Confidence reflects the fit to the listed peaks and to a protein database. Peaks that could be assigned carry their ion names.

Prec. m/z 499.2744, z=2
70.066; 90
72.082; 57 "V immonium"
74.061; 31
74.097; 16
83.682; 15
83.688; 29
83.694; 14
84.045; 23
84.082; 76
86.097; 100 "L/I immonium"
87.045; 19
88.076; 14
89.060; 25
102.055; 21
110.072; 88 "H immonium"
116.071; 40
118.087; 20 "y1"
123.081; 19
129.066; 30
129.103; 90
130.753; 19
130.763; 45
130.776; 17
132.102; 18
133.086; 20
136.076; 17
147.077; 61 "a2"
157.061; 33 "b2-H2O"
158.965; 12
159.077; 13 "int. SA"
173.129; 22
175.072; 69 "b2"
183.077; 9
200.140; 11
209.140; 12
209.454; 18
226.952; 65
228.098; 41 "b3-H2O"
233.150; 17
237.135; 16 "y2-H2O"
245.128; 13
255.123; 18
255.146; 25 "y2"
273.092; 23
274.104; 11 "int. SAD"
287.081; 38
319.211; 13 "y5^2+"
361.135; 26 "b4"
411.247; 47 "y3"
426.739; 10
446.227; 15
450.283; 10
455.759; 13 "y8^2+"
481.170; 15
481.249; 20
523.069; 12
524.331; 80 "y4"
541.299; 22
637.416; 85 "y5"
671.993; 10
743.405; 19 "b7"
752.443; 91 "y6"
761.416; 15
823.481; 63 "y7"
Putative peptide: SSADLIRHV (99%)
Modifications: none
Theoretical neutral mass: 996.5352 Da
Bonds covered: 8 of 8
Order not shown by the fragments: none

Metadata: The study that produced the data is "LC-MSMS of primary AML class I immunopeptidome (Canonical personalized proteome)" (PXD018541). In terms of species, the sample is from Homo sapiens. The sample: material: leukemic blasts; clinical group: acute myeloid leukemia; extract: MHC class I peptides. Protease digestion: not performed. Data acquired on Q Exactive HF.